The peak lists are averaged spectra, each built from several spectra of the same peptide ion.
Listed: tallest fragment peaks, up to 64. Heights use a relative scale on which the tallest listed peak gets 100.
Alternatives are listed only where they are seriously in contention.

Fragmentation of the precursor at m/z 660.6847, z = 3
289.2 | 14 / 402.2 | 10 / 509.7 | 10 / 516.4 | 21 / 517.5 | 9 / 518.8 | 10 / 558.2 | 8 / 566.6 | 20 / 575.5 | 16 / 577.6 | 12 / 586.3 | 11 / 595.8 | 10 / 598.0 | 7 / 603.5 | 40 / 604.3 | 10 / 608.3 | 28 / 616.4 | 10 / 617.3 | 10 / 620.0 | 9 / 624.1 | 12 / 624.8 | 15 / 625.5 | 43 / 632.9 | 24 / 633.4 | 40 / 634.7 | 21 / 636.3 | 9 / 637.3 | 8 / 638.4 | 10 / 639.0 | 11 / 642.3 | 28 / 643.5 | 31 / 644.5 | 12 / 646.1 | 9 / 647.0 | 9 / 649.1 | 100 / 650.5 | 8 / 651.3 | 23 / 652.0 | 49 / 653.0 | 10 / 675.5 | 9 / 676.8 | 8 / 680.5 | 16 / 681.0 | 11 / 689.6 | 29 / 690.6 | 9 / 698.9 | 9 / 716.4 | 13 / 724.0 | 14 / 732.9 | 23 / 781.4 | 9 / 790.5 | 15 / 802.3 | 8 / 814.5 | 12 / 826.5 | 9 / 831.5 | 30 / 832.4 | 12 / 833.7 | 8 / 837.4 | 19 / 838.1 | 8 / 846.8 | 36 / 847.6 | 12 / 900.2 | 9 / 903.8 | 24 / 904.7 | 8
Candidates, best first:
* EVHIIDLDTIDLSNLNR	very high
Modified residues: none | Chemical formula: C85H142N24O30 | Protein match: Ubiquitin-activating enzyme E1-like (uba2, O42939) | Species: Schizosaccharomyces pombe
Peak annotations: 603.5 y(5); 846.8 b(15)^2+; 831.5 y(7); 689.6 b(12)^2+; 903.8 b(16)^2+; 632.9 b(11)^2+; 732.9 b(13)^2+; 516.4 y(4); 575.5 b(10)^2+; 289.2 y(2); 716.4 y(6); 832.4 y(7) M+1; 518.8 b(9)^2+; 402.2 y(3); 517.5 y(4) M+1

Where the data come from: The sample is from Schizosaccharomyces pombe. Note that fragmentation was by CID. Fragment m/z values are accurate only to about 0.5.